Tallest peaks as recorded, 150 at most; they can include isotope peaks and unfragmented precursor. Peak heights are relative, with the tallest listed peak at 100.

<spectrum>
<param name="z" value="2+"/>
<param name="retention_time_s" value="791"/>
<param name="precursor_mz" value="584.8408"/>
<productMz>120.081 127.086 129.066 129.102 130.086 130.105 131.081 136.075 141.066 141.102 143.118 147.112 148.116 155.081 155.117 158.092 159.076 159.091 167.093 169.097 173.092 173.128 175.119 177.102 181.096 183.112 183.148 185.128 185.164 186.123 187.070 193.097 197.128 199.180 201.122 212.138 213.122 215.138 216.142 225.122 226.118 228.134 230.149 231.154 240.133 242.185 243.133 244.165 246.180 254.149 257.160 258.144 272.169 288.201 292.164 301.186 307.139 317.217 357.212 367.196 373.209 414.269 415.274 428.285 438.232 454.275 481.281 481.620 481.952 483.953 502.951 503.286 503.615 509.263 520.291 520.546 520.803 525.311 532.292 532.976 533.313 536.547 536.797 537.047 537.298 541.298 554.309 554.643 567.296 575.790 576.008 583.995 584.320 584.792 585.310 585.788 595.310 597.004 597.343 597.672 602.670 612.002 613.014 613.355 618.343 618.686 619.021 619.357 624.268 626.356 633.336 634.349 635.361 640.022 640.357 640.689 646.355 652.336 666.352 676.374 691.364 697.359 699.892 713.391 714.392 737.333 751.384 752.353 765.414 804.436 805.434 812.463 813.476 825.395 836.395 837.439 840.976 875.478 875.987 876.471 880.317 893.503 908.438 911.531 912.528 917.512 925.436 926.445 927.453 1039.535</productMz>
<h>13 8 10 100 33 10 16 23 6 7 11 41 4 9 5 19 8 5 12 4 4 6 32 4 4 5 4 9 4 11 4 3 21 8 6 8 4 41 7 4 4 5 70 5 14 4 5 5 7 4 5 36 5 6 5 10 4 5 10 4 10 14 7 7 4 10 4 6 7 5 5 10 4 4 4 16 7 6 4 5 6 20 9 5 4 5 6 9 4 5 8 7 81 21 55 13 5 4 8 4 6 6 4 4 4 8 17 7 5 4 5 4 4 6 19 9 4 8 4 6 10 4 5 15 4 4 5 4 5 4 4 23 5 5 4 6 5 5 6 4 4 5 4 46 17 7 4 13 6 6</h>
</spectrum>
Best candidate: (+57.02)-TVVVSTAHGLK
Chance of being right: 80%
Not ruled out: none
Peak labels: 147.112 y1 | 317.217 y3 | 454.275 y4 | 525.311 y5 | 626.356 y6 | 713.391 y7 | 812.463 y8 | 911.531 y9 | 159.076 b1 | 258.144 b2 | 357.212 b3 | 129.102 y1-H2O | 130.086 y1-NH3 | 242.185 y2-H2O | 240.133 b2-H2O | 131.081 a1 | 230.149 a2 | 130.105 y1-H2O isotope | 148.116 y1 isotope | 231.154 a2 isotope | 714.392 y7 isotope | 912.528 y9 isotope

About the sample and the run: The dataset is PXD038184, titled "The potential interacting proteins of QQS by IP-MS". Organism(s): Arabidopsis thaliana. The study looks for proteins that interact with QQS during Arabidopsis pollen development. Anther proteins from wild type and from plants overexpressing tagged QQS (35S:QQS-Flag or 35S:QQS-GFP) at flower stages 12-15 were immunoprecipitated with anti-Flag or GFP-Trap beads and analysed by mass spectrometry. Experimental condition: material: anthers; time: flower stage 12-15; extract: immunoprecipitate. Digestion protease: trypsin. MS2 spectra: HCD, acquired on LTQ.